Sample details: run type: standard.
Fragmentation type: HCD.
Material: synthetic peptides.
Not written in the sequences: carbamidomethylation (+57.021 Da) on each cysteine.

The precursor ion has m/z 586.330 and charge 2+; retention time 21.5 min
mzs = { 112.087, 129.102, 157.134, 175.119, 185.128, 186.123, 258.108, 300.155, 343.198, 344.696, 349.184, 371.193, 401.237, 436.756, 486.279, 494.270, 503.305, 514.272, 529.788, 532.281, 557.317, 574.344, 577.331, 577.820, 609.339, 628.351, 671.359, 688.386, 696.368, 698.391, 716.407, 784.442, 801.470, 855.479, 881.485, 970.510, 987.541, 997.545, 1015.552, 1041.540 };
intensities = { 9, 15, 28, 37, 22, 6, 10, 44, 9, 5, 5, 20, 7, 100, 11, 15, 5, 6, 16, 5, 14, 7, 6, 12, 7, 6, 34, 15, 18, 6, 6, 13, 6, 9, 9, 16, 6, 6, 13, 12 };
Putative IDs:
1. LADALNATARR, probability 99%
Modified residues: none
Monoisotopic mass: 1170.6469 Da
Bond coverage: 8 of 10
Observed mass: 1170.645 Da
Order not fixed by the main ion series: T8-R10
Fragment assignments:
imm. R-NH3: 112.087
a2: 157.134
y1: 175.119
b2: 185.128
ADA internal: 258.108
b3: 300.155
a4: 343.198
y6++: 344.696
b4: 371.193
y7++: 401.237
y8++: 436.756
y4-NH3: 486.279
y9++: 494.270
y4: 503.305
y10++: 529.788
y5-NH3: 557.317
y5: 574.344
p-H2O++: 577.331
p-NH3++: 577.820
y6-NH3: 671.359
y6: 688.386
y7-NH3: 784.442
y7: 801.470
y8-NH3: 855.479
y9-NH3: 970.510
y9: 987.541
b10: 997.545
y10-NH3: 1041.540